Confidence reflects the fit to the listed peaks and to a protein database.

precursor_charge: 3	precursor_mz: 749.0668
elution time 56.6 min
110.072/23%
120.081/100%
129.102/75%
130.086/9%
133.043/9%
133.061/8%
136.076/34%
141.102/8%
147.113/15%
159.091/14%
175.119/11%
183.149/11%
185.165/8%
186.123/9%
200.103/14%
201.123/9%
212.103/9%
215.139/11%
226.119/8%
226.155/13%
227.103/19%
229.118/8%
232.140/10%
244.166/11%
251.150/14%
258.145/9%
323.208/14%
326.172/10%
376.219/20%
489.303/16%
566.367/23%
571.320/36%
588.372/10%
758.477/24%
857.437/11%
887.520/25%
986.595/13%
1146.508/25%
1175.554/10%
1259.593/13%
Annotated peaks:
129.102	y1-H2O
1146.508	b10
887.520	y8
758.477	y7
376.219	y3
489.303	y4
147.113	y1
986.595	y9
1259.593	b11
857.437	b8
588.372	y5
133.043	immonium C(cam)
186.123	b1
130.086	y1-NH3
258.145	y2-NH3
141.102	b2-H2O²⁺
Candidates, best first:
- (+57.02)-KLGGTIDDC(+57.02)ELVEGLVLTQK, probability 0.25
- KLGGTID(+57.02)DC(+57.02)ELVEGLVLTQK, probability 0.20
- KLGGTIDD(+57.02)C(+57.02)ELVEGLVLTQK, probability 0.20
- K(+57.02)LGGTIDDC(+57.02)ELVEGLVLTQK, probability 0.15
Precursor neutral mass: 2244.179 Da

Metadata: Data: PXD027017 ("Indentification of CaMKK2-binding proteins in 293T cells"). The analysed material came from Homo sapiens. Affinity pull-down of Flag-tagged CaMKK2 from 293T cells under cystine starvation to identify CaMKK2-binding proteins. Flag-CaMKK2 immunoprecipitate is compared with an empty vector Flag control. The proteins were cleaved with trypsin. Setup: Q Exactive, HCD.